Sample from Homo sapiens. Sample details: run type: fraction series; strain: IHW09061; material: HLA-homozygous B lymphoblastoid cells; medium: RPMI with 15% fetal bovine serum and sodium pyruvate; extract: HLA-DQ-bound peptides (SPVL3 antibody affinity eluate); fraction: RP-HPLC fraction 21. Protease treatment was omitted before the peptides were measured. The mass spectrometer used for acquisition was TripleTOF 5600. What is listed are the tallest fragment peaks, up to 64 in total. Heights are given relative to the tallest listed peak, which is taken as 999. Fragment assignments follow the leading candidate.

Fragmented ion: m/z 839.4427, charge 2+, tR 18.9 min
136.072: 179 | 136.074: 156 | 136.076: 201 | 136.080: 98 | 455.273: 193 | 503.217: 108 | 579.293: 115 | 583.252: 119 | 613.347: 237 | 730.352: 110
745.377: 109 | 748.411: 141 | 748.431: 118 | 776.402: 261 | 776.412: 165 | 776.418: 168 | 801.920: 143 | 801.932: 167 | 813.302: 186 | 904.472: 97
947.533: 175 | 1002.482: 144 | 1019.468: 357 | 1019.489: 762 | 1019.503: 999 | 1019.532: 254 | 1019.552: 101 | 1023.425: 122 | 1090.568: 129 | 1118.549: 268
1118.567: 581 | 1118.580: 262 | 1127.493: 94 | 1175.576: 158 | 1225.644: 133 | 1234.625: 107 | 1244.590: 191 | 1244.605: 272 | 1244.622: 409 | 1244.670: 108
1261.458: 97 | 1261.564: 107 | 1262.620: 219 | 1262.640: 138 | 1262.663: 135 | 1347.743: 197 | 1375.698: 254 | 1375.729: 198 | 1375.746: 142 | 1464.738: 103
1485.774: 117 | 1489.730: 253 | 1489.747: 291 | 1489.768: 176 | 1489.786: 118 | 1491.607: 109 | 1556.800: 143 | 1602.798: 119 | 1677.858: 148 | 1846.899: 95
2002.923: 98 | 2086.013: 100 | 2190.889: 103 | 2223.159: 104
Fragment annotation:
  1464.738 y14
  455.273 b4
  613.347 b6
  776.402 b7
  904.472 b8
  1019.489 b9
  1118.567 b10
  1175.576 b11
  1262.620 b12
  1375.698 b13
  1489.747 b14
  745.377 b14++
  801.920 b15++
  1002.482 b9-NH3
  579.293 b11-H2O++
  1244.605 b12-H2O
  748.411 a7
  1090.568 a10
  1234.625 a12
  1677.858 precursor
  136.076 Imm-Y
Proposed sequence: RGLQGTYQDVGSLNIG (99%)
Modified residues: none
Chemical formula: C71H116N22O25
Monoisotopic mass: 1676.8482 Da
Cleavages seen: 12 of 15
Taxon: Homo sapiens
Neutral mass: 1676.871 Da
Residues the ladder does not order: R1-G2, L3-Q4, G5-T6